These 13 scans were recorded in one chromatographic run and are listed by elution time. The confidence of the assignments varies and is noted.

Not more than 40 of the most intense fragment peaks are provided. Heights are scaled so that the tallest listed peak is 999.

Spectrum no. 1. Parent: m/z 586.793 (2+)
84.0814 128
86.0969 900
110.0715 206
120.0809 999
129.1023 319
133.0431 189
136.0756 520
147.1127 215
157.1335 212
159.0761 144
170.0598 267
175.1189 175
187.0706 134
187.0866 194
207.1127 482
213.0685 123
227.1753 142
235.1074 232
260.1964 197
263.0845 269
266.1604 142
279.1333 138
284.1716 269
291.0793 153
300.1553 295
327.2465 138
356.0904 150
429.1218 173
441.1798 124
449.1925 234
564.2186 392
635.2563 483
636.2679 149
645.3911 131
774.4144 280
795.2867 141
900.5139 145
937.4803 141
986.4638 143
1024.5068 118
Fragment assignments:
147.11 y1
284.17 y2
774.41 y6
937.48 y7
1024.51 y8
235.11 b2
129.10 y1-H2O
266.16 y2-H2O
207.11 a2
84.08 K-NH3 immonium
86.10 L/I immonium
110.07 H immonium
120.08 F immonium
136.08 Y immonium
Potential peptides:
#1 FSYETFIHK picked at isotope +1: 99%
Formula: C57H78N12O15; Taxon: Psylliodes chrysocephalus

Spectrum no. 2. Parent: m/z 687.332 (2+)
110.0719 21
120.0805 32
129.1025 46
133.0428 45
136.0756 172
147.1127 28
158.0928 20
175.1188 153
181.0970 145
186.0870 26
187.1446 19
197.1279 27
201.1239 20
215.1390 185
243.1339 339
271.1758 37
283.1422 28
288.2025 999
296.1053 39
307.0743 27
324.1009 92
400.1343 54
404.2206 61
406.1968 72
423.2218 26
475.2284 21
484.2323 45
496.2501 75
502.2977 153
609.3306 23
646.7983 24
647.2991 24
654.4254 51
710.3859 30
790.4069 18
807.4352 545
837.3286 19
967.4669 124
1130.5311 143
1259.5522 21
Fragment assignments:
175.12 y1
496.25 y4
609.33 y5
710.39 y6
807.44 y7
404.22 y7^2
967.47 y8
484.23 y8^2
1130.53 y9
243.13 b2
406.20 b3
158.09 y1-NH3
790.41 y7-NH3
475.23 y8-H2O^2
215.14 a2
201.12 internal-IS
296.11 internal-YC[Carbamidomethyl]-CO
324.10 internal-YC[Carbamidomethyl]
133.04 C(cam) immonium
136.08 Y immonium
Potential peptides:
#1 IEYC[Carbamidomethyl]PTISAYR picked at isotope +1: 99%
Formula: C61H93N15O19S; Taxon: Psylliodes chrysocephalus

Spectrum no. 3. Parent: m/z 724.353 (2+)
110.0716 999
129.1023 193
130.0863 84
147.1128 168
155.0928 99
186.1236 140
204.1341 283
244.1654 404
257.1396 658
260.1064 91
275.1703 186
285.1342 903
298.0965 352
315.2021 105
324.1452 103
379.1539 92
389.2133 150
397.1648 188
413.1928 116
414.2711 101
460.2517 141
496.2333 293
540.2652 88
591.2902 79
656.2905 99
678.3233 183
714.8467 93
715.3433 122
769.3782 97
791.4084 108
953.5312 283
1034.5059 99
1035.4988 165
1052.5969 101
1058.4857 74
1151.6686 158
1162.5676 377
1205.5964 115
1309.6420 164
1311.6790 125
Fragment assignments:
147.11 y1
204.13 y2
275.17 y3
389.21 y4
460.25 y5
591.29 y6
678.32 y7
791.41 y8
1034.51 y10
1162.57 y12
1309.64 y13
285.13 b2
413.19 b4
656.29 b6
769.38 b7
1058.49 b10
129.10 y1-H2O
130.09 y1-NH3
186.12 y2-H2O
324.15 b3-H2O
257.14 a2
714.85 precursor-H2O^2
715.34 precursor-NH3^2
110.07 H immonium
Potential peptides:
#1 HFGAGWLSMANAGK picked at isotope +1: 99%
Formula: C65H95N19O17S; Taxon: Psylliodes chrysocephalus

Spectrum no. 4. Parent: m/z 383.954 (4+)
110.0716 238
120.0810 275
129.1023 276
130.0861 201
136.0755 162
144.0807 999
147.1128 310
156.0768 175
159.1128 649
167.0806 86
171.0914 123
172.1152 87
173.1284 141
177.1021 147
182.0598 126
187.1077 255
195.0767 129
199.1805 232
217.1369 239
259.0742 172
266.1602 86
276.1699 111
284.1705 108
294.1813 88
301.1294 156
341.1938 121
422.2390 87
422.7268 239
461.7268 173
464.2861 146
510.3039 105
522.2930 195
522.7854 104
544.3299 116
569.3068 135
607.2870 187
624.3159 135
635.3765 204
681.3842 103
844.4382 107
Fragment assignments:
147.11 y1
284.17 y2
544.33 y4
681.38 y5
341.19 y5^2
844.44 y6
422.73 y6^2
522.79 y8^2
187.11 b2
129.10 y1-H2O
130.09 y1-NH3
266.16 y2-H2O
159.11 a2
110.07 H immonium
120.08 F immonium
136.08 Y immonium
Potential peptides:
#1 VSVSDSLYHFLHK picked at isotope +1: 99%
Formula: C71H106N18O20; Taxon: Psylliodes chrysocephalus

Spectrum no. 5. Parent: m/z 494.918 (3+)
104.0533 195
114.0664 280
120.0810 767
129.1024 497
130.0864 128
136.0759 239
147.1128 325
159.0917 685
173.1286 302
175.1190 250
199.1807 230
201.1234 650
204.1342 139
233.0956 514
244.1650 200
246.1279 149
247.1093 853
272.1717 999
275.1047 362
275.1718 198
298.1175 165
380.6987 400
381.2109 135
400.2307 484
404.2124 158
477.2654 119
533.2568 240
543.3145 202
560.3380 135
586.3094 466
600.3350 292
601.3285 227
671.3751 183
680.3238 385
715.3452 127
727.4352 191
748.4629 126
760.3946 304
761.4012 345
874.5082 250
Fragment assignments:
147.11 y1
204.13 y2
275.17 y3
404.21 y4
533.26 y5
680.32 y6
543.31 b5
671.38 b6
129.10 y1-H2O
130.09 y1-NH3
104.05 M immonium
120.08 F immonium
Potential peptides:
#1 KSLVDQMFEEAGK picked at isotope +1: 99%
Formula: C64H104N16O22S; Taxon: Psylliodes chrysocephalus

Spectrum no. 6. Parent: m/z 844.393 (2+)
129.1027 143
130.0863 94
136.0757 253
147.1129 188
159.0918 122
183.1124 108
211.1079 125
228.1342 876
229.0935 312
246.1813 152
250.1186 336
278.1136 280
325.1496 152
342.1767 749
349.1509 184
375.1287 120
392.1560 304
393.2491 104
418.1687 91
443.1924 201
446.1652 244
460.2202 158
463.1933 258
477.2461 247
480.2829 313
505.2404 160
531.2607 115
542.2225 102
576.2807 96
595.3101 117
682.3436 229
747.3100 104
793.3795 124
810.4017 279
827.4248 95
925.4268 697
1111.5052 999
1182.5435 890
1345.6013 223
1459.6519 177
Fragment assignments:
147.11 y1
246.18 y2
393.25 y3
480.28 y4
595.31 y5
682.34 y6
810.40 y7
925.43 y8
1111.51 y9
1182.54 y10
1345.60 y11
1459.65 y12
228.13 b2
342.18 b3
505.24 b4
576.28 b5
129.10 y1-H2O
130.09 y1-NH3
793.38 y7-NH3
211.11 b2-NH3
325.15 b3-NH3
477.25 a4
229.09 internal-NN
250.12 internal-NY-CO
278.11 internal-NY
349.15 internal-NYA
392.16 internal-NNY
463.19 internal-NNYA
136.08 Y immonium
159.09 W immonium
Potential peptides:
#1 INNYAWDQSDSFVK picked at isotope +1: 99%
Formula: C76H107N19O25; Taxon: Psylliodes chrysocephalus

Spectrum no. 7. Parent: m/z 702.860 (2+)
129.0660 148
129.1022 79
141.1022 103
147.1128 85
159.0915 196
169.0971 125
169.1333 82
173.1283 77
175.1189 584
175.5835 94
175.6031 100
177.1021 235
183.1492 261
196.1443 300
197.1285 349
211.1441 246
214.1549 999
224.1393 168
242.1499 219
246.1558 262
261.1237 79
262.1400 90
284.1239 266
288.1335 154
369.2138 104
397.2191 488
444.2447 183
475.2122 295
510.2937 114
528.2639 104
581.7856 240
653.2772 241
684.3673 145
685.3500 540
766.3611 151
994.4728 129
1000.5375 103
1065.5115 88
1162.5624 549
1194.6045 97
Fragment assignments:
147.11 y1
262.14 y2
653.28 y5
766.36 y6
994.47 y8
1065.51 y9
1162.56 y10
581.79 y10^2
242.15 b2
129.10 y1-H2O
224.14 b2-H2O
214.15 a2
284.12 internal-PAD
510.29 internal-PADII
Potential peptides:
#1 QIPADIIFEDDK picked at isotope +1: 99%
Formula: C63H98N14O22; Taxon: Psylliodes chrysocephalus

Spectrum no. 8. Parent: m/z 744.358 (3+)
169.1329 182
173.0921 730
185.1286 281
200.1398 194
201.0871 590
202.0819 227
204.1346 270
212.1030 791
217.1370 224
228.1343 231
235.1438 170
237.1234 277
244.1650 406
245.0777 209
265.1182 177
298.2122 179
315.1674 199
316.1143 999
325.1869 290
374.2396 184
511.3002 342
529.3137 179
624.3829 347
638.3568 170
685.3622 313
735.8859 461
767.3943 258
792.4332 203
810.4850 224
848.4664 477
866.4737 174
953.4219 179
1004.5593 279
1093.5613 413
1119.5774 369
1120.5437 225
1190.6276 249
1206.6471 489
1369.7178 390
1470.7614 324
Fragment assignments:
374.24 y3
511.30 y4
624.38 y5
810.49 y7
1093.56 y10
1206.65 y11
1369.72 y12
685.36 y12^2
1470.76 y13
735.89 y13^2
792.43 y14^2
201.09 b2
316.11 b3
173.09 a2
200.14 internal-NL-CO
202.08 internal-SN
228.13 internal-NL
237.12 internal-TY-CO
245.08 internal-ED
265.12 internal-TY
315.17 internal-SNL
Potential peptides:
#1 AEDMSNLTYLN[Ammonia-loss]DASVLHNLK: 70%

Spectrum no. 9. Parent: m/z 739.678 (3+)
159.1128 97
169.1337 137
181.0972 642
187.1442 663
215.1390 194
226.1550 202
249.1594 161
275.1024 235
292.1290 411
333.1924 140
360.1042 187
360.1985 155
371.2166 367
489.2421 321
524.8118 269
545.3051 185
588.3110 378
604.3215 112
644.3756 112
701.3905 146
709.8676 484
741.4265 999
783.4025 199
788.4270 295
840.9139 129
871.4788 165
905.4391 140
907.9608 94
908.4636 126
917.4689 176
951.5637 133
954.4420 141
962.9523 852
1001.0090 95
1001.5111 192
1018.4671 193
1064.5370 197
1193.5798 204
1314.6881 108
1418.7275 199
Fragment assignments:
360.20 y3
489.24 y4
588.31 y5
701.39 y6
788.43 y7
917.47 y8
1064.54 y9
1193.58 y10
292.13 b2
275.10 b2-NH3
Potential peptides:
#1 YQNEDFPQEFESLVEQGR picked at isotope +2: 85%
Formula: C97H139N25O35; Taxon: Psylliodes chrysocephalus

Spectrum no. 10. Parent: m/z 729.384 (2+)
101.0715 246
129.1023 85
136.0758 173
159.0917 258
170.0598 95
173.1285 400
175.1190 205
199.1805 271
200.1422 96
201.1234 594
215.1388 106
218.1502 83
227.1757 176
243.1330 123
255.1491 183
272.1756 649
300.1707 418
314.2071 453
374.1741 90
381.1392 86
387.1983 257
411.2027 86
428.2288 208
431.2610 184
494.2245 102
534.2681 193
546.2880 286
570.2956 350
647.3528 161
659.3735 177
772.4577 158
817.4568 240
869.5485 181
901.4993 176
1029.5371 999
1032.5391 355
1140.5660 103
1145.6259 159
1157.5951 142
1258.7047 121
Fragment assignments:
175.12 y1
387.20 y3
534.27 y4
647.35 y5
817.46 y7
1029.54 y9
1157.60 y10
300.17 b2
428.23 b3
1140.57 y10-NH3
570.30 y10-H2O^2
411.20 b3-NH3
272.18 a2
199.18 internal-LL-CO
227.18 internal-LL
101.07 Q immonium
159.09 W immonium
Potential peptides:
#1 WLQPDGLLFPDR picked at isotope +1: 98%
Formula: C69H101N17O18; Taxon: Psylliodes chrysocephalus

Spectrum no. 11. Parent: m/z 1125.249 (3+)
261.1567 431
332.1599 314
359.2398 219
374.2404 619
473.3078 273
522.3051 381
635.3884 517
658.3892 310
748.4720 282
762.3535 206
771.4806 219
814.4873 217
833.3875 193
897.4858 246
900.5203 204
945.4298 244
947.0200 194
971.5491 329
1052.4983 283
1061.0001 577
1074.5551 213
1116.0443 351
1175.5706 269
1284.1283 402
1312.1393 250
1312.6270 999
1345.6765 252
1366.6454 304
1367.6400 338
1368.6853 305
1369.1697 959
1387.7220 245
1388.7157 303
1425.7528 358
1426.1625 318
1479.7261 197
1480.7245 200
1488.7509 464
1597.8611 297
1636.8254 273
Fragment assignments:
374.24 y3
473.31 y4
658.39 y6
771.48 y7
900.52 y8
971.55 y9
1387.72 y13
1488.75 y14
261.16 b2
814.49 b7
1388.72 y13 iso1
Potential peptides:
#1 FIKPLSQPYYELAN[Deamidated]AFTSNNTAELNAVLNK picked at isotope +2: 40%
#2 FIKPLSQPYYELANAFTSNNTAELNAVLNK picked at isotope +3: 35%
#3 FIKPLSQPYYELANAFTSN[Deamidated]NTAELNAVLNK picked at isotope +2: 5%
Taxon: Psylliodes chrysocephalus

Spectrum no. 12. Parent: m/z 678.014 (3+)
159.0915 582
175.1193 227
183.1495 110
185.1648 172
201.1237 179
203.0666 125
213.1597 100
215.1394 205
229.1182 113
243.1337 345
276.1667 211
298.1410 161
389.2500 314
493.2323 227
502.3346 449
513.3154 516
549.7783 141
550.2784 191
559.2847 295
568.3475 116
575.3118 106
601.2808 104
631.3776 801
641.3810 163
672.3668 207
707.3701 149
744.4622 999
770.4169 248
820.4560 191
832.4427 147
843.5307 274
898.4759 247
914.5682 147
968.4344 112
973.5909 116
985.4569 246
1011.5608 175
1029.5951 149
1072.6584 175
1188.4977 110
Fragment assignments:
175.12 y1
276.17 y2
389.25 y3
502.33 y4
631.38 y5
744.46 y6
843.53 y7
914.57 y8
1029.60 y9
203.07 b2
601.28 b6
1188.50 b12
707.37 y13-NH3^2
298.14 b3-H2O
185.16 internal-VI-CO
201.12 internal-SL
213.16 internal-VI
215.14 internal-LT
229.12 internal-LD
243.13 internal-IE
Potential peptides:
#1 DSLDGLGTNEDAVIEILTR picked at isotope +1: 99%
Formula: C85H143N23O34; Taxon: Psylliodes chrysocephalus

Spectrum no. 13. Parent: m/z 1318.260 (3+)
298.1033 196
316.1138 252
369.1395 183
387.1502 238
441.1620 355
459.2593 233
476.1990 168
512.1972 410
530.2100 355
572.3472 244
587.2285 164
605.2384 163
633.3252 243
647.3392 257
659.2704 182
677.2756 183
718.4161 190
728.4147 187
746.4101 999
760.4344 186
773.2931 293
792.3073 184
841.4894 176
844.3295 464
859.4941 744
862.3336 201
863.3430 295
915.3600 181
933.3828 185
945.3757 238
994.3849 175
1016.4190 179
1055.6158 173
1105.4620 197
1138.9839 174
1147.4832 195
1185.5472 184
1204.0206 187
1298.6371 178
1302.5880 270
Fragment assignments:
476.20 y5
605.24 y6
862.33 y8
933.38 y9
1105.46 y11
530.21 b5
677.28 b6
792.31 b7
863.34 b8
994.38 b9
1147.48 b21^2
1204.02 b22^2
587.23 y6-H2O
844.33 y8-H2O
915.36 y9-H2O
441.16 b4-H2O
512.20 b5-H2O
659.27 b6-H2O
1138.98 b21-NH3^2
1302.59 b24-NH3^2
298.10 internal-EEG-H2O
316.11 internal-EEG
369.14 internal-QEE-H2O
387.15 internal-QEE
Potential peptides:
#1 EVDDAFDAMDIDDNNRIDTGALITLLTAAQEEEGEAA picked at isotope +1: 50%
#2 EVDDAFDAMDIDDN[Deamidated]NRIDTGALITLLTAAQEEEGEAA: 20%
#3 EVDDAFDAMDIDDNN[Deamidated]RIDTGALITLLTAAQEEEGEAA: 20%
Taxon: Psylliodes chrysocephalus

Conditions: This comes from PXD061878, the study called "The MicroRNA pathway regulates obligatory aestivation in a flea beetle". The origin of the sample is Psylliodes chrysocephalus. Sample details: material: whole body, adult females (pool of 4). Proteolysis: trypsin. Instrument used: Q Exactive. Fragmentation used: HCD.